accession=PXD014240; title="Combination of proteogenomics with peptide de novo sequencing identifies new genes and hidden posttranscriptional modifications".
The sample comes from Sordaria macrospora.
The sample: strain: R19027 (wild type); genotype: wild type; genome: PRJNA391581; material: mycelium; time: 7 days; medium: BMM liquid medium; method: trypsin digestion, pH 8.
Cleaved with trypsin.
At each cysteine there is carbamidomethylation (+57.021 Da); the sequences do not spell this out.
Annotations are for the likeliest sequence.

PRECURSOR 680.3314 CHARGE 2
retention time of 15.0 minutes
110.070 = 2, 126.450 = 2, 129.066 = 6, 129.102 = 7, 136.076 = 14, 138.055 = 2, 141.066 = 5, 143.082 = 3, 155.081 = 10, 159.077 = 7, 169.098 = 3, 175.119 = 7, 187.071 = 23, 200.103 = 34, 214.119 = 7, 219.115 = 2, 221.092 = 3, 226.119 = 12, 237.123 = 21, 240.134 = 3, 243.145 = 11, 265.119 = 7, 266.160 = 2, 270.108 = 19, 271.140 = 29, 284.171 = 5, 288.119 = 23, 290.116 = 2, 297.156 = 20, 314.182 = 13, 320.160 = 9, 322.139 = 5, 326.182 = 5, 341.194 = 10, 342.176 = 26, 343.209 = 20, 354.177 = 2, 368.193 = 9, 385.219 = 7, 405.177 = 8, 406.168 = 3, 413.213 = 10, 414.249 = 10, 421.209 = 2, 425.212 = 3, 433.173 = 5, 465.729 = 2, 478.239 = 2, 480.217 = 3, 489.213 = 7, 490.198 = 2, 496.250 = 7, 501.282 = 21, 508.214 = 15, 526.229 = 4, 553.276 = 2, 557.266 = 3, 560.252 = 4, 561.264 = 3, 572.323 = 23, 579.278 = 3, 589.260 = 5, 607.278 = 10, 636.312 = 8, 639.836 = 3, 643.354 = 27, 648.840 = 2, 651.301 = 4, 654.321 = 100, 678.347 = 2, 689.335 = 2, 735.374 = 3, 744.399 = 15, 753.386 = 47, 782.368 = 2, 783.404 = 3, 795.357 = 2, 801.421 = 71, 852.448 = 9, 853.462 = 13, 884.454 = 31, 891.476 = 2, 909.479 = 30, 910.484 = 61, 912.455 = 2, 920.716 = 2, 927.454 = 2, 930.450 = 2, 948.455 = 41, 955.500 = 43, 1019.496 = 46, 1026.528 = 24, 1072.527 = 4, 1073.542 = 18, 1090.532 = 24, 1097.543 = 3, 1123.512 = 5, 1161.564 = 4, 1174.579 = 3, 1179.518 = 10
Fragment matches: 284.171 y2 | 341.194 y3 | 557.266 y5 | 654.321 y6 | 753.386 y7 | 852.448 y8 | 909.479 y9 | 1072.527 y10 | 187.071 b2 | 288.119 b3 | 607.278 b6 | 129.102 y1-H2O | 266.160 y2-H2O | 636.312 y6-H2O | 735.374 y7-H2O | 368.193 y7-H2O++ | 891.476 y9-H2O | 270.108 b3-H2O | 433.173 b4-H2O | 490.198 b5-H2O | 589.260 b6-H2O | 159.077 a2 | 579.278 a6 | 320.160 internal YGV | 322.139 internal TYG | 421.209 internal TYGV | 508.214 internal PSEGH | 110.070 immonium H | 136.076 immonium Y
Ranked matches:
1. GETYGVVPSEGHK, probability 99%
Modifications: none | Elemental formula: C59H90N16O21 | Monoisotopic mass: 1358.6466 Da | Mass error: +1.2 ppm | Explained intensity: 31% | Bonds covered: 9 of 12 | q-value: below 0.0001 | Source protein: GA4 desaturase (SMACR_01528, A0A8S8ZZE0) | Location: 286-298 | Species: Sordaria macrospora | Residues whose order the peaks leave open: G1-E2, S9-E10, H12-K13
Another precursor seems to contribute: GAAAAAM[+15.9949]GTAASAPAR (2+), giving 129.066 b2 | 175.119 y1 | 200.103 b3 | 271.140 b4 | 342.176 b5 | 343.209 y3 | 413.213 b6 | 414.249 y4 | 560.252 b7 | 643.354 y7 | 744.399 y8 | 801.421 y9 | 948.455 y10 | 1019.496 y11 | 1090.532 y12 | 1161.564 y13